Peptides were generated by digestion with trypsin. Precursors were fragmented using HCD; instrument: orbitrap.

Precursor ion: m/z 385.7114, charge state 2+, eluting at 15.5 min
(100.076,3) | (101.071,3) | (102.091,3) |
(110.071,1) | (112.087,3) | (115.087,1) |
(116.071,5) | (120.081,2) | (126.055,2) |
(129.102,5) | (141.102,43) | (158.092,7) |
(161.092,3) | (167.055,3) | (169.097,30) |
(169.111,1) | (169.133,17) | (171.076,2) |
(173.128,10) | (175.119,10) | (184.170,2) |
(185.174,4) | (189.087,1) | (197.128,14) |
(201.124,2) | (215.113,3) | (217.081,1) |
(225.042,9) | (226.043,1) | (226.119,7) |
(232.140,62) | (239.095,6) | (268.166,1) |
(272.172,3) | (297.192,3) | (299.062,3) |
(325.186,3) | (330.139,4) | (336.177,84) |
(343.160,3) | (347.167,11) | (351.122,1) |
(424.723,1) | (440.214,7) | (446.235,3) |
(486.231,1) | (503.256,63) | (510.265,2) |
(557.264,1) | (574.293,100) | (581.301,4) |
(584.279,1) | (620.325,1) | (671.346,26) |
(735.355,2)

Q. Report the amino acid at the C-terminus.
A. Arginine, R.

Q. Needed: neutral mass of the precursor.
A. In daltons, 769.408, from (m/z − 1.00728) × 2.

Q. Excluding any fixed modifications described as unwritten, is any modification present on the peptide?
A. None.

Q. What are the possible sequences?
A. VPAGVDGR
Conf.: high

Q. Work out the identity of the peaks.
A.
y(6)	574.293
y(7) 2+	336.177
y(5)	503.256
y(2)	232.140
internal-PA-CO	141.102
internal-PA	169.097
y(7)	671.346
a(2)	169.133
b(2)	197.128
y(3)	347.167
y(1)	175.119
internal-PAG	226.119
y(1)-NH3	158.092
internal-PAGVD	440.214
y(3)-NH3	330.139
imm. R-NH3	112.087
b(4)	325.186
a(4)	297.192
y(4)	446.235
internal-AGVD	343.160
y(2)-NH3	215.113
b(3)	268.166
y(6)-NH3	557.264
y(5)-NH3	486.231